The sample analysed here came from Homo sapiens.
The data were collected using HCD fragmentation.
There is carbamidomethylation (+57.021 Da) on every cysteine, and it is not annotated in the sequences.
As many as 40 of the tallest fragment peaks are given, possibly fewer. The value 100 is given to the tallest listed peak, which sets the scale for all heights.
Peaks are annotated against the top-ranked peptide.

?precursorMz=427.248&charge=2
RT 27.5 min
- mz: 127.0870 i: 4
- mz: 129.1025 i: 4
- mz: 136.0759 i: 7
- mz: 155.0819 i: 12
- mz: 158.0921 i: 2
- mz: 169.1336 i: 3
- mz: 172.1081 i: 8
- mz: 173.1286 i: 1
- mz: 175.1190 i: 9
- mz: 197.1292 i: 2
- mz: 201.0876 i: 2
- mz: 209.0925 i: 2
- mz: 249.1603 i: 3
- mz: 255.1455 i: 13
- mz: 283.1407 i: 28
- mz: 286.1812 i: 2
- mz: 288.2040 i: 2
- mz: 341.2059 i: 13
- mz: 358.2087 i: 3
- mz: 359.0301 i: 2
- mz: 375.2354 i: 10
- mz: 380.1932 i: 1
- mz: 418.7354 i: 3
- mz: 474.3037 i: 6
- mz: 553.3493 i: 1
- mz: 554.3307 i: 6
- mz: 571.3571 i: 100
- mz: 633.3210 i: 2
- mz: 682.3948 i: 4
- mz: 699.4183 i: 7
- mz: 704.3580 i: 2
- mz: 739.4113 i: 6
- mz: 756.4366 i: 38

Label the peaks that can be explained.
  127.0870 a_2
  155.0819 b_2
  158.0921 y_1-NH3
  169.1336 internal PV-CO
  175.1190 y_1
  197.1292 internal PV
  255.1455 a_3
  283.1407 b_3
  286.1812 y_5++
  288.2040 y_2
  341.2059 y_6-H2O++
  358.2087 y_3-NH3
  375.2354 y_3
  380.1932 b_4
  418.7354 precursor-NH3++
  474.3037 y_4
  553.3493 y_5-H2O
  554.3307 y_5-NH3
  571.3571 y_5
  682.3948 y_6-NH3
  699.4183 y_6
  739.4113 y_7-NH3
  756.4366 y_7

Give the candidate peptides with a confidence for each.
PGQPVSLR
Certainty: almost certain
Alternatives: none close

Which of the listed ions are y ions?
y1, y2, y3, y4, y5, y6 and y7.

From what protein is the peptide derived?
Zinc finger protein 24 (ZNF24, P17028), residues 137 to 144.

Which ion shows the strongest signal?
The peak at m/z 571.3571 comes from y_5, that is, the last 5 residues (PVSLR), charge 1+.

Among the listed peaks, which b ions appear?
b2, b3 and b4.